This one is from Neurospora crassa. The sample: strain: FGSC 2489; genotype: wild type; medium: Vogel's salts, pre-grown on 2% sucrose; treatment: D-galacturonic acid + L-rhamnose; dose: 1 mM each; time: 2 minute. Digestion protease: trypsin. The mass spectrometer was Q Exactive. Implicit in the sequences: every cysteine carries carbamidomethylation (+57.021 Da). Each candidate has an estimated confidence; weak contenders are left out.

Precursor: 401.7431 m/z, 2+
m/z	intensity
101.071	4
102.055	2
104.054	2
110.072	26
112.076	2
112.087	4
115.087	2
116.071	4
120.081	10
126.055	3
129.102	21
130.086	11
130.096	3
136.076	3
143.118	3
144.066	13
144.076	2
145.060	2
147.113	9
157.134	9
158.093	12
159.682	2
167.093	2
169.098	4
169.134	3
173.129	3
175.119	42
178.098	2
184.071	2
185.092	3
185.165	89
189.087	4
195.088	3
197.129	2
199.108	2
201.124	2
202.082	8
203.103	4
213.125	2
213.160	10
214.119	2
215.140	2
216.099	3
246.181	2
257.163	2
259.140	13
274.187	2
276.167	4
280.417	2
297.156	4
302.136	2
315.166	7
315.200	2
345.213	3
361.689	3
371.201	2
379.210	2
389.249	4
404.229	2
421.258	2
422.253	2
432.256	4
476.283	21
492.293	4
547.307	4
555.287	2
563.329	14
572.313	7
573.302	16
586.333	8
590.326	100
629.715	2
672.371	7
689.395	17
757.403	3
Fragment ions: 175.119 (y1 +R), 276.167 (y2 +T), 389.249 (y3 +I), 476.283 (y4 +S), 590.326 (y5 +N), 689.395 (y6 +V), 213.160 (b2 +LV), 158.093 (y1-NH3), 259.140 (y2-NH3), 572.313 (y5-H2O), 573.302 (y5-NH3), 672.371 (y6-NH3), 185.165 (a2), 173.129 (SI-CO internal), 184.071 (NS-H2O internal), 197.129 (IT-H2O internal), 201.124 (SI internal), 202.082 (NS internal), 214.119 (VN internal), 215.140 (IT internal), 297.156 (NSI-H2O internal), 315.166 (NSI internal), 112.087 (imm(R-NH3))
Plausible peptides:
1. LVNSITR (confidence 0.99)
Mods: none; Elemental formula: C34H63N11O11; Monoisotopic mass: 801.4709 Da; Bonds covered: 6 of 6; Observed mass: 801.472 Da; Residues the ladder does not order: none